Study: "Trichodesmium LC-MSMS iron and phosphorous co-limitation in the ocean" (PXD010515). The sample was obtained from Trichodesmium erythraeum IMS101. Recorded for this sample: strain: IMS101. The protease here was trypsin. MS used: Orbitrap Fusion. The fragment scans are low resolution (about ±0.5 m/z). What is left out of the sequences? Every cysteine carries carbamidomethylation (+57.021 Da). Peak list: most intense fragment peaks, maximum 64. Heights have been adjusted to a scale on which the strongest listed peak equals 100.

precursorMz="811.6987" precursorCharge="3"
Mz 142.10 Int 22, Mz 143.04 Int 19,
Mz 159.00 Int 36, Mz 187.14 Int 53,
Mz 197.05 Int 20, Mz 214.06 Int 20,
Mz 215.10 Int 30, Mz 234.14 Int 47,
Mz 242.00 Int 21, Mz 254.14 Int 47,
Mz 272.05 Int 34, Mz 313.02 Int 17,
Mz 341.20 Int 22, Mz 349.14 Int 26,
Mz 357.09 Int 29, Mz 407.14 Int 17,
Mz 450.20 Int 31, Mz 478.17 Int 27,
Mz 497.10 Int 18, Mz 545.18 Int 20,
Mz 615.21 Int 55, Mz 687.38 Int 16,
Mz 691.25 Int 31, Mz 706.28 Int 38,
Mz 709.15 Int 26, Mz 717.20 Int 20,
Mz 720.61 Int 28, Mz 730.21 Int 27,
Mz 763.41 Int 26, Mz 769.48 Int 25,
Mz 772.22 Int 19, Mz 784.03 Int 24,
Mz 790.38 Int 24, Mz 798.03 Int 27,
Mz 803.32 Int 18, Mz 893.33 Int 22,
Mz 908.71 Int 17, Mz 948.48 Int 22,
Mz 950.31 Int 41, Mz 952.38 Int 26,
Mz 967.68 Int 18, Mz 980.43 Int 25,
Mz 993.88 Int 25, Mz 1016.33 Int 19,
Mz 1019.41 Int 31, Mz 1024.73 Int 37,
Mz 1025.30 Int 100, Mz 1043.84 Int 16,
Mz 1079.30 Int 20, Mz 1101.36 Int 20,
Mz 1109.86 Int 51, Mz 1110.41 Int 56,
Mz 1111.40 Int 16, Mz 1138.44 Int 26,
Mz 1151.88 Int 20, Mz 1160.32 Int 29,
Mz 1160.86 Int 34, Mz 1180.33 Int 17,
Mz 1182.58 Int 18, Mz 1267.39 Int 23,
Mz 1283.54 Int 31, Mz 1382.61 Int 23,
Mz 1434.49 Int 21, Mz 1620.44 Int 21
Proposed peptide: not identified
Observed mass: 2432.074 Da